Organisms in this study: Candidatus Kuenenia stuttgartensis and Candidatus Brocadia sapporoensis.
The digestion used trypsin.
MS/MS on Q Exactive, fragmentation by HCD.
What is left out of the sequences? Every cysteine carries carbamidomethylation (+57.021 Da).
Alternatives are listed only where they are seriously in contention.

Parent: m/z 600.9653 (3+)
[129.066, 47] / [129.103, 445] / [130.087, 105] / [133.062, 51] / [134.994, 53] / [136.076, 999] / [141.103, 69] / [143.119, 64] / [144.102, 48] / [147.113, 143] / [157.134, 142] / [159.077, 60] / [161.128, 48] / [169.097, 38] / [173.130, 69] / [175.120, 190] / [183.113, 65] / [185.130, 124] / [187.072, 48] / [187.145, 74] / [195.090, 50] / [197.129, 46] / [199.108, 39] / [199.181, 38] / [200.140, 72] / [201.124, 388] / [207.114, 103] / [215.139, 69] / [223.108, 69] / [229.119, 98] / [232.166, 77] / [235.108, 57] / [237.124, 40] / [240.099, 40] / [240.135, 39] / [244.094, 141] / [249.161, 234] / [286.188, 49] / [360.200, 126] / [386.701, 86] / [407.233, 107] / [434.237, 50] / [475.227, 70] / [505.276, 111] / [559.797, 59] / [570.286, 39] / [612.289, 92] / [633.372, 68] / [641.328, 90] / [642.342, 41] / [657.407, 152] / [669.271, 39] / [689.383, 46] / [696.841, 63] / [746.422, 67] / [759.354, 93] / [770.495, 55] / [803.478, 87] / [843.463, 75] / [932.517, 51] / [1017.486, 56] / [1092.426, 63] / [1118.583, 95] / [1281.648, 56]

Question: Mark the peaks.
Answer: [(175.12, "y1"), (434.24, "y4"), (505.28, "y5"), (633.37, "y6"), (803.48, "y8"), (932.52, "y9"), (1118.58, "y11"), (559.80, "y11^2+"), (1281.65, "y12"), (641.33, "y12^2+"), (696.84, "y13-NH3^2+"), (249.16, "a2"), (136.08, "imm(Y)")]

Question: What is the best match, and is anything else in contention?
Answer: LYDQYGEEGLKATGTR
How sure: 98%